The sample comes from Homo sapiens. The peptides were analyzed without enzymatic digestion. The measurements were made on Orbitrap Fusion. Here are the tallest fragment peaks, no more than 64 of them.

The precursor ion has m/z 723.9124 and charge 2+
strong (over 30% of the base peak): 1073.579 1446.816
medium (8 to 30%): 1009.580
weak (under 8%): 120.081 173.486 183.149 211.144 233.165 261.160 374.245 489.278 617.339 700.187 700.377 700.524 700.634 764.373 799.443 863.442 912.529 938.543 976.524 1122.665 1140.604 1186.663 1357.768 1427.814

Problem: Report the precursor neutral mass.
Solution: 1445.810 Da. Working: subtract the proton mass 1.00728 from the m/z, then multiply by 2.

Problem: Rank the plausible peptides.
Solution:
1. FLLPLVM[Oxidation]QGVSRA (confidence 99%)

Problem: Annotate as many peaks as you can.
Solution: parent+ 1446.816, y10+ 1073.579, y10-CH4SO+ 1009.580, y11+ 1186.663, a2+ 233.165, b2+ 261.160, b12+ 1357.768, y7+ 764.373, y8-CH4SO+ 799.443, F immonium 120.081, y8+ 863.442, y7-CH4SO+ 700.377, y6+ 617.339, y9+ 976.524, b3+ 374.245, y5+ 489.278, y11-CH4SO+ 1122.665, y9-CH4SO+ 912.529